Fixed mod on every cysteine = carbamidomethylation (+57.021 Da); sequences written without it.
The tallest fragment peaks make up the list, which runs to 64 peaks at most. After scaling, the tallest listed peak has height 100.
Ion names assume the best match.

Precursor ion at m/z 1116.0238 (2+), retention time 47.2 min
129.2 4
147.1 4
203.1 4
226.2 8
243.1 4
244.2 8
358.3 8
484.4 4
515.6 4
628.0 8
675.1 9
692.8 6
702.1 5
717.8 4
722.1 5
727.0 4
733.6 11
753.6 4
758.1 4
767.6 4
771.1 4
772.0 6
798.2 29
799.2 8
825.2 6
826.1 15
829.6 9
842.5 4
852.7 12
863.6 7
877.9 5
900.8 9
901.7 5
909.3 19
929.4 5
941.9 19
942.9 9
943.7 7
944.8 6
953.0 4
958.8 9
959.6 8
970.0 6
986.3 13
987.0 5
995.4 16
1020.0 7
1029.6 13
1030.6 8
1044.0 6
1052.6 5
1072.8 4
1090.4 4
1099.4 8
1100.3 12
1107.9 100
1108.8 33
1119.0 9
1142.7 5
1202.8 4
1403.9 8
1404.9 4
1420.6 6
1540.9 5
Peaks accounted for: 147.1 is y1+ +K, 244.2 is y2+ +P, 358.3 is y3+ +N, 900.8 is y8+, 1029.6 is y9+ +E, 515.6 is y9++, 1142.7 is y10+ +I, 702.1 is y12++ +EM, 829.6 is b7+, 958.8 is b8+ +E, 1202.8 is b10+ +MI, 129.2 is y1-H2O+, 226.2 is y2-H2O+, 901.7 is y8+ isotope, 1030.6 is y9+ isotope
Best candidate: EGNDLYHEMIESNVNKNPK
Probability: 98%
Calculated monoisotopic mass: 2230.0324 Da; Mass error: +0.3 ppm; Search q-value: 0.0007; Protein: ATP synthase subunit beta (atpD, A0A1S1P256); Protein positions: 196-214; Taxon: Methylorubrum extorquens

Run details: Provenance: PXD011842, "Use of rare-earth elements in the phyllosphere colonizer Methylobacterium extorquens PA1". Taxon: Methylorubrum extorquens PA1. Sample details: strain: PA1; material: bacterial cells. Digestion protease: trypsin. Fragmentation was carried out by HCD, with Orbitrap Fusion as the instrument. Fragment tolerance: 0.5 m/z.